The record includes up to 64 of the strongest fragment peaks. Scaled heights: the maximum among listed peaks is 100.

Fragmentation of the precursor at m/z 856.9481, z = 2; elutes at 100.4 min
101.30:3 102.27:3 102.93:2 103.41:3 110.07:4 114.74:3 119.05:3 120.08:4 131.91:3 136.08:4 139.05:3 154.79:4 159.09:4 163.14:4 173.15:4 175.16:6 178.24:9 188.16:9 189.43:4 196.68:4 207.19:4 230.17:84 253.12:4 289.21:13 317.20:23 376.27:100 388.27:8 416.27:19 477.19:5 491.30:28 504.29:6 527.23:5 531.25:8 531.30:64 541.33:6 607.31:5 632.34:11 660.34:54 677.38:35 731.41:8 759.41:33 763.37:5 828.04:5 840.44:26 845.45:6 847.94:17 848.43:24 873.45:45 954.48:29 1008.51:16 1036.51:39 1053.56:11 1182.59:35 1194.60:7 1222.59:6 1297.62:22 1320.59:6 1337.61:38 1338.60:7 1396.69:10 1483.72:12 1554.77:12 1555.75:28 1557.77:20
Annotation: 376.27 y1 +K(+229.16), 491.30 y2 +D, 677.38 y3 +W, 840.44 y4 +Y, 954.48 y5 +N, 1053.56 y6 +V, 1182.59 y7 +E, 1297.62 y8 +D, 1396.69 y9 +V, 317.20 b1 +(+229.16)-S, 416.27 b2 +V, 531.30 b3 +D, 660.34 b4 +E, 759.41 b5 +V, 873.45 b6 +N, 1036.51 b7 +Y, 1222.59 b8 +W, 1337.61 b9 +D, 1320.59 b9-NH3, 289.21 a1, 388.27 a2, 632.34 a4, 731.41 a5, 845.45 a6, 1008.51 a7, 1194.60 a8, 847.94 prec-H2O 2+, 848.43 prec-NH3 2+, 136.08 imm(Y), 159.09 imm(W), 230.17 intact tag
Call: (+229.16)-SVDEVNYWDK(+229.16) 99%
Mods: a TMT 6/10/11-plex tag on the N-terminus and a TMT 6/10/11-plex tag on K10 | Monoisotopic mass: 1711.8823 Da | Matched intensity: 80% | Cleavages seen: 9 of 9 | Protein: 2-oxoisovalerate dehydrogenase subunit alpha (TMEM91, A0ABI7XAC1) | Residues: 446-455 | Protein's organism: Felis catus

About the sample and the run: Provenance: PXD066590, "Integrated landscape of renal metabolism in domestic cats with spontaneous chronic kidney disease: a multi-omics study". Sampled organism(s): Felis catus. Experimental condition: material: kidney cortex. Peptides were produced with trypsin as the protease. Note that the instrument was Orbitrap Fusion Lumos.